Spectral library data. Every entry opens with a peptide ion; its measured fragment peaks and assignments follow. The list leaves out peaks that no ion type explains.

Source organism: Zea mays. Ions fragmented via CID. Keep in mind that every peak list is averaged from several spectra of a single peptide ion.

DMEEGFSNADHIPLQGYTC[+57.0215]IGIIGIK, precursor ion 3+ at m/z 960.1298
219.0766 519 a2
247.0684 399 b2
376.1125 552 b3
430.2955 364 y4
505.1529 403 b4
562.1735 442 b5
600.3994 710 y6
661.8512 395 y12++
709.2391 530 b6
713.4847 534 y7
766.9191 686 y14++
767.4207 936 y14++ isotope
873.5108 624 y8
974.5575 999 y9
1085.5587 744 y20++
1137.6168 279 y10
1138.6277 297 y10 isotope
1187.6003 983 y22++
1194.6385 737 y11
1252.1178 430 y23++
Confidence: 99%

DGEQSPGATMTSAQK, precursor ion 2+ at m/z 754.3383
302.0919 128 b3
430.1493 150 b4
433.2322 82 y4
496.2395 106 y10++
499.1692 185 b5-H2O
500.1590 115 b5-NH3
517.1798 450 b5
534.2793 88 y5
594.7786 77 y12-H2O++
603.7827 90 y12++
665.3168 102 y6
742.2870 82 b8
745.3203 165 prec-H2O++
766.3645 187 y7
837.4021 72 y8
843.3329 49 b9
894.4219 123 y9
991.4722 999 y10
1078.5052 328 y11
Confidence: 99%

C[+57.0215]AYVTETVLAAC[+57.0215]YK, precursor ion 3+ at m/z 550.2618
232.0713 79 b2
235.1061 67 internal AY
296.1037 64 internal C[+57.0215]Y-CO
303.1082 107 internal AAC[+57.0215]
310.1693 123 y2
324.0918 43 internal C[+57.0215]Y
367.1361 50 a3
395.1338 385 b3
470.1995 275 y3
494.1997 343 b4
541.2351 495 y4
577.2351 227 b5-H2O
595.2441 147 b5
612.2726 958 y5
706.2803 122 b6-H2O
724.2867 200 b6
725.3561 999 y6
807.3229 298 b7-H2O
824.4236 150 y7
825.3308 193 b7
906.3860 58 b8-H2O
925.4681 92 y8
Confidence: 99%

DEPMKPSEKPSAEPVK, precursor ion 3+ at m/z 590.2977
217.0784 166 a2
245.0712 179 b2
256.1269 98 internal PSA
508.9367 678 y14+++
576.3042 93 y11-NH3++
584.2852 116 prec-H2O+++
584.8054 225 y11++
630.3327 138 y6
648.8433 163 y12++
649.3542 157 y12++ isotope
713.8231 102 b13++
714.3863 239 y13++
714.8774 235 y13++ isotope
727.3921 999 y7
762.3835 74 b14++
762.8995 693 y14++
1042.4895 153 b9
1168.6135 162 y11
1169.6022 163 y11 isotope
Confidence: 99%

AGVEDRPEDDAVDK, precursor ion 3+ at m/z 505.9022
547.2722 79 y5
580.2626 432 y10++
644.7737 999 y11++
645.2838 843 y6-NH3
694.3092 556 y12++
694.8049 634 y12++ isotope
722.8192 884 y13++
723.3283 893 y13++ isotope
791.3402 81 y7
888.4027 171 y8
1155.4995 41 b11
1270.5323 94 y11-H2O
Confidence: 99%